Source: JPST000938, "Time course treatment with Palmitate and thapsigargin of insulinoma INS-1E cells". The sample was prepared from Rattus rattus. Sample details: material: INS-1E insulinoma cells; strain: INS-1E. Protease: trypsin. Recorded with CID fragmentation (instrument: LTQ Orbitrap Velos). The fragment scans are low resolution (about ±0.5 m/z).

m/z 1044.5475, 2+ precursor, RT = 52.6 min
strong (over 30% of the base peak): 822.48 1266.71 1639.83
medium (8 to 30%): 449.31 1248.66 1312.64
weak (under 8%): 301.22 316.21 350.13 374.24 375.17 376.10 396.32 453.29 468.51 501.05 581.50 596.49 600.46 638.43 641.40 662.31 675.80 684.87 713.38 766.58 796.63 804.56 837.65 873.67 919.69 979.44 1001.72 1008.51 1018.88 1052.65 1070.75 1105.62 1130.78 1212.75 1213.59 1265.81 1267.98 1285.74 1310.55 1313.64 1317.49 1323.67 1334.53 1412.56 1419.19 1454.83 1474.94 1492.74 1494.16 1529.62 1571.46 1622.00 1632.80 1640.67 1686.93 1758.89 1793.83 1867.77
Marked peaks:
  449.31 y4
  468.51 b1
  581.50 b2
  596.49 y5
  804.56 y7-H2O
  822.48 y7
  1052.65 b7-H2O
  1070.75 b7
  1105.62 y10
  1248.66 b9-H2O
  1266.71 b9
  1474.94 b11-H2O
  1492.74 b11
  1622.00 b12-H2O
  1639.83 b12
  1640.67 b12+i
Leading candidate: (+304.21)-YILSDSSPVPEFPVAY
Est. probability: 85%
Other possibilities: something else (confidence 15%)
Modifications: an iTRAQ 8-plex tag on the N-terminus
Formula: C92[13C]7H146N19[15N]O29
Calculated mass: 2087.0770 Da
Error: +1.7 ppm
Backbone bonds with an ion: 7 of 15
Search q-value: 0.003
Order taken from the database: L3-S6, P8-V9, P10-E11, P13-Y16